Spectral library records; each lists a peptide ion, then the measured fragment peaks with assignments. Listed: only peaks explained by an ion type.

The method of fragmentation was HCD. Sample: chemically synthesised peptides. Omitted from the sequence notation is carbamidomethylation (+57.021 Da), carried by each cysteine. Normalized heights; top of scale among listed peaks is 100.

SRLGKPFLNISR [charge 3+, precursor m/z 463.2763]
120.081 8 F immonium
175.119 10 y1
186.123 5 internal GK
227.114 12 b2-NH3
244.140 10 b2
245.127 21 y2-NH3
262.151 18 y2
271.673 5 b5++
299.207 4 internal LGK
320.200 28 b6++
357.224 5 b3
358.211 6 y3-NH3
375.235 27 y3
393.734 37 b7++
414.245 17 b4
423.745 65 y7++
441.269 4 b8-H2O++
450.276 31 b8++
457.275 15 precursor-H2O+++
457.603 39 precursor-NH3+++
472.249 8 y4-NH3
489.277 100 y4
498.784 9 b9-NH3++
507.298 6 b9++
516.299 3 y9++
542.341 92 b5
563.840 7 b10++
572.844 9 y10++
602.362 89 y5
749.429 40 y6
786.456 5 b7
846.482 20 y7
Reliability: almost certain